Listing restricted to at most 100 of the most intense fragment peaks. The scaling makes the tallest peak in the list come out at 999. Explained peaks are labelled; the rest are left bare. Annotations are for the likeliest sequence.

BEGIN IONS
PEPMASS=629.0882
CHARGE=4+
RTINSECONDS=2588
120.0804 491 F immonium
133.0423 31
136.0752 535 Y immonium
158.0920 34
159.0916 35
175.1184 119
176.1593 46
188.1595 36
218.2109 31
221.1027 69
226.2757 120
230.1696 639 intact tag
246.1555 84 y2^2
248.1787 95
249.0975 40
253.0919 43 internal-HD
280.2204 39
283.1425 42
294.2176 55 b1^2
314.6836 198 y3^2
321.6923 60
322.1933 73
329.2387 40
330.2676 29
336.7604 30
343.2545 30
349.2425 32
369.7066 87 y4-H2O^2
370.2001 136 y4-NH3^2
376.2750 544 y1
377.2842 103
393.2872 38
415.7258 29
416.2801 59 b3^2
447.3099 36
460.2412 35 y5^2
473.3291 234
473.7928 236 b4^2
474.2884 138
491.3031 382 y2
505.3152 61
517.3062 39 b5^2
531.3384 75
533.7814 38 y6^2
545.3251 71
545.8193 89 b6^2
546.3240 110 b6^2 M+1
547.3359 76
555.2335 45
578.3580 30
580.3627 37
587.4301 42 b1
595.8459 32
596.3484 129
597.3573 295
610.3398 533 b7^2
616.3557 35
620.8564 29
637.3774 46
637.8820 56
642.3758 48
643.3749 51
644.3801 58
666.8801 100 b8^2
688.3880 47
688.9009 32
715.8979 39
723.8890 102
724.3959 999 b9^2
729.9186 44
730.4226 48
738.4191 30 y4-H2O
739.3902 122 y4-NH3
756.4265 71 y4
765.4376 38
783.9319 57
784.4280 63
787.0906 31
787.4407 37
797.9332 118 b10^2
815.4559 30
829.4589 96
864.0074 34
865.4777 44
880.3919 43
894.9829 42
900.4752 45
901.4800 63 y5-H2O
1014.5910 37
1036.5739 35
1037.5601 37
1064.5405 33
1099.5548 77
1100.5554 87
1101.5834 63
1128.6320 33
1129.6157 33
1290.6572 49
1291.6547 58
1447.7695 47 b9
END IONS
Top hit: [TMT6plex]-K[TMT6plex]IMDSGELDFYQHDK[TMT6plex] (confidence 0.99)
Precursor mass error: -0.1 ppm
Matched intensity: 59%
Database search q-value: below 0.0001
Organism: Homo sapiens

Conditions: The sample material stems from Homo sapiens. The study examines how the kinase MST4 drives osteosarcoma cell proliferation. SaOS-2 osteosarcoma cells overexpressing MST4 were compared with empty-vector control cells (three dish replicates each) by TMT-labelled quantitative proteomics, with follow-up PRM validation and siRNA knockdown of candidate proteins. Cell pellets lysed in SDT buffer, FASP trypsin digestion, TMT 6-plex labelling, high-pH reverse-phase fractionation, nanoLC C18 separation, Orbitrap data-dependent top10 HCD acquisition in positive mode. Experimental condition: strain: SaOS-2; material: osteosarcoma cells; tmt mix: MST4 overexpression and empty vector control, three replicates each. Protease used: trypsin. The fragmentation method was HCD, and the measurements were made on Orbitrap Fusion.